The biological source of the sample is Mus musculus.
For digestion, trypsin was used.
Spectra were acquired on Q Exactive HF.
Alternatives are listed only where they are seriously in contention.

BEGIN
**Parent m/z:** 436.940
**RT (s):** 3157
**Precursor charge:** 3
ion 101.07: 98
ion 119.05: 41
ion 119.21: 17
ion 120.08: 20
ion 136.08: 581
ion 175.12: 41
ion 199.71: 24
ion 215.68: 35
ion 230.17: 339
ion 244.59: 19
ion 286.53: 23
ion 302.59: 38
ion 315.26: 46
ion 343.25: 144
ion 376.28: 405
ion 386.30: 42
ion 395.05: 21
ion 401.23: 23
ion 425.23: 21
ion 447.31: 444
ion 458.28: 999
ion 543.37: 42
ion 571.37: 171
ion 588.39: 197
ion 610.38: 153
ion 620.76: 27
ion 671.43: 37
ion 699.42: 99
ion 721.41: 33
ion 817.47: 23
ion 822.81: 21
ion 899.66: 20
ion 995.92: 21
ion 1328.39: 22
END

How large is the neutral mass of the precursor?
From (m/z − 1.00728) × 3 we get 1307.798 Da.

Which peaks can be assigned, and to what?
Imm-Q 101.07
Imm-Y 136.08
cleaved tag 230.17
a1 315.26
b1 343.25
y1 376.28
y2 447.31
b2 458.28
a3 543.37
b3 571.37
y3 610.38
a4 671.43
b4 699.42
y4-NH3 721.41

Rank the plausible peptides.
{"(tmt)-LDLQYAK(tmt)": 0.90}

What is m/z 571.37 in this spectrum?
Peak at m/z 571.37, assigned b3: the first 3 residues (LDL), charge 1+.

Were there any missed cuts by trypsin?
Zero.

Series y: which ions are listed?
y1, y2 and y3.